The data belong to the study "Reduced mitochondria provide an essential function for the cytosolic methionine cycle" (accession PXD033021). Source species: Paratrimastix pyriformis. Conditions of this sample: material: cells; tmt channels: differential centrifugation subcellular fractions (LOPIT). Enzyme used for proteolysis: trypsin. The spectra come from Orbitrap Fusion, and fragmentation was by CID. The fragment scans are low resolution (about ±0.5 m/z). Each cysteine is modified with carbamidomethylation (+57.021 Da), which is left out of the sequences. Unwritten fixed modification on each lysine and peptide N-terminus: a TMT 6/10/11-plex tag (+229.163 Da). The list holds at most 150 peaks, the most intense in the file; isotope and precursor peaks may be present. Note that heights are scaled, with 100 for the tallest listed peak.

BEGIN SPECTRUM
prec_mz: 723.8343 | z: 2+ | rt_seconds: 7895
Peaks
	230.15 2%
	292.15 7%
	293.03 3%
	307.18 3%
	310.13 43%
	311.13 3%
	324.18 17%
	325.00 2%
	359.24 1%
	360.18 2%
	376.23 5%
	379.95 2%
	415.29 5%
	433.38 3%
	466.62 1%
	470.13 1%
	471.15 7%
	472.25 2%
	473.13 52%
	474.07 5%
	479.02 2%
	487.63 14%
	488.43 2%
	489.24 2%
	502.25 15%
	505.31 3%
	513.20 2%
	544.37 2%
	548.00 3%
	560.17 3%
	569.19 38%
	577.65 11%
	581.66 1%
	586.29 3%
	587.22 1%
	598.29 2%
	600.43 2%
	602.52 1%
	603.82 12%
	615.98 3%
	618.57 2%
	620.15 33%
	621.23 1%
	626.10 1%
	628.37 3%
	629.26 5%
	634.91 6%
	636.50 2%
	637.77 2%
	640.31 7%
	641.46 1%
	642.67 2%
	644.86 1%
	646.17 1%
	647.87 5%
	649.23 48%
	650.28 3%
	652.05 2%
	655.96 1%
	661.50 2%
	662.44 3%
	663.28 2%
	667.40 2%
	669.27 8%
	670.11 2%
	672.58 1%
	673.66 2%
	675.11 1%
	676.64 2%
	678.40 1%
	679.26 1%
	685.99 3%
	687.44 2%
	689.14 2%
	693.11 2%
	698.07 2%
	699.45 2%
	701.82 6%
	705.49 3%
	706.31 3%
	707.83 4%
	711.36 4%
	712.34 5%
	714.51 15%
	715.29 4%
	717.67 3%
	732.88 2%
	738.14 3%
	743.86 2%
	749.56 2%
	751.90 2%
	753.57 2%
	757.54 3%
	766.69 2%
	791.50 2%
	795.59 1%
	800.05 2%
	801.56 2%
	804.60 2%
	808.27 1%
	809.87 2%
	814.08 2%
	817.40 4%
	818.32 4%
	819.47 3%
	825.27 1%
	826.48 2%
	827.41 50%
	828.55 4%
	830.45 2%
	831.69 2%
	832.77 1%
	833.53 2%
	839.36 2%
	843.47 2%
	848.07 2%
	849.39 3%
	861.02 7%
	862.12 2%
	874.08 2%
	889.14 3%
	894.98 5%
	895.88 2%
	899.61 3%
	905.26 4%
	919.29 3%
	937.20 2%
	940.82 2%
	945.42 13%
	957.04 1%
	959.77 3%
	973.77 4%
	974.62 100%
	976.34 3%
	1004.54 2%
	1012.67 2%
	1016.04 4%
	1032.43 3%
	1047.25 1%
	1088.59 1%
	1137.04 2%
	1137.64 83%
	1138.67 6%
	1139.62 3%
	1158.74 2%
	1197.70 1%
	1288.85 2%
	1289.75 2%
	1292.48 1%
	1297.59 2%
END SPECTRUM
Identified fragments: 310.13 y2 +CM, 473.13 y3 +Y, 620.15 y4 +F, 945.42 y7 +PDL, 1032.43 y8 +S, 415.29 b2 +GQ, 502.25 b3 +S, 714.51 b5 +PD, 827.41 b6 +L, 974.62 b7 +F, 1137.64 b8 +Y, 1297.59 b9 +C, 292.15 y2-H2O, 474.07 y3 13C, 621.23 y4 13C, 828.55 b6 13C, 1138.67 b8 13C
Suggested sequence: GQSPDLFYCM (prob. 0.99)
Modifications: only the fixed ones; Theoretical neutral mass: 1445.6522 Da; Mass error: +1.3 ppm; Share of listed intensity explained: 49%; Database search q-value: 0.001; Taxon: Paratrimastix pyriformis; Precursor neutral mass: 1445.654 Da; Order not fixed by the main ion series: G1-Q2, P4-D5